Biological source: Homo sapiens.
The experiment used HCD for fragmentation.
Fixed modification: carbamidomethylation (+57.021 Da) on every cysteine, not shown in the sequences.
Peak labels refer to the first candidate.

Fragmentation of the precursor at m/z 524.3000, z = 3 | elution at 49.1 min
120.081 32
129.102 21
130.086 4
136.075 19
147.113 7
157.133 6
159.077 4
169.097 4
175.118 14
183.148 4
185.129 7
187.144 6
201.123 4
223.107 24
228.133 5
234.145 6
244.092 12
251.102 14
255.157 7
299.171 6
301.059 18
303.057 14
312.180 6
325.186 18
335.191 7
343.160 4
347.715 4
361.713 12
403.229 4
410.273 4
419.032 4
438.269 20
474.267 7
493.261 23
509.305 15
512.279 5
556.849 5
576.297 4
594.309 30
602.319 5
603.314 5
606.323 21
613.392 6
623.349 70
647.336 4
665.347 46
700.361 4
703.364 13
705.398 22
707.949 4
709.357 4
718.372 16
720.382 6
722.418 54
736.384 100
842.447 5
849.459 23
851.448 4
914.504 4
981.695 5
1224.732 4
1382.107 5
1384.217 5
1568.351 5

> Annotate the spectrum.
147.113 → y1 +K
234.145 → y2 +S
335.191 → y3 +T
493.261 → y5 +GT
594.309 → y6 +T
665.347 → y7 +A
736.384 → y8 +A
849.459 → y9 +I
325.186 → b3 +PIN
438.269 → b4 +L
509.305 → b5 +A
623.349 → b6 +N
722.418 → b7 +V
129.102 → y1-H2O
130.086 → y1-NH3
576.297 → y6-H2O
647.336 → y7-H2O
718.372 → y8-H2O
606.323 → b6-NH3
705.398 → b7-NH3
183.148 → a2
410.273 → a4
157.133 → internal LA-CO
159.077 → internal TG
185.129 → internal LA
228.133 → internal IN
299.171 → internal NLA

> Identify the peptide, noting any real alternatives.
PINLANVIAATGTTSK (prob. 99%)

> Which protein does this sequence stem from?
RNA polymerase II-associated protein 3 (RPAP3, Q9H6T3), residues 462 to 477.